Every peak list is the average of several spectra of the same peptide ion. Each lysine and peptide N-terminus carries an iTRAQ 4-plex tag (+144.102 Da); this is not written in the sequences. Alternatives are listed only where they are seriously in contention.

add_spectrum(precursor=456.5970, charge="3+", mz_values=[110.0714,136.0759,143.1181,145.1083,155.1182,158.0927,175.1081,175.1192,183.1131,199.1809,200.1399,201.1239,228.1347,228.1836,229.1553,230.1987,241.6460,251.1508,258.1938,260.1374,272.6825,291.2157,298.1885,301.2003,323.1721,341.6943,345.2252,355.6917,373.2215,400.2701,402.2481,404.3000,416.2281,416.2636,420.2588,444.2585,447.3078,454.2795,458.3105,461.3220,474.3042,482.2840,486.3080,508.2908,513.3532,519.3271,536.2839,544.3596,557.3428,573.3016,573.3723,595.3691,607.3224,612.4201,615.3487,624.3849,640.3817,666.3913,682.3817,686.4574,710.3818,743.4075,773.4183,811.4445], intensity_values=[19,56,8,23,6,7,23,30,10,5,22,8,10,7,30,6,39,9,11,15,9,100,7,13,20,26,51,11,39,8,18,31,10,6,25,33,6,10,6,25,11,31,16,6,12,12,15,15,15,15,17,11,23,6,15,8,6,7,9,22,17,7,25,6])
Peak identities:
y1 +R: 175.1192
y3 +GL: 345.2252
y4 +H: 482.2840
y4++: 241.6460
y5 +L: 595.3691
y5++: 298.1885
y7 +TD: 811.4445
b1 +L: 258.1938
b3 +GE: 444.2585
b4 +L: 557.3428
b6 +TD: 773.4183
y1-NH3: 158.0927
b5-H2O: 640.3817
a1: 230.1987
a3: 416.2636
H immonium: 110.0714
whole tag: 145.1083
Peptide call: LGELTDLHGLR [99%]
Chemical formula: C57[13C]3H102N17[15N]O18; Calculated mass: 1366.7690 Da

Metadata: The sample analysed here came from Plasmodium falciparum. Precursor fragmentation: HCD.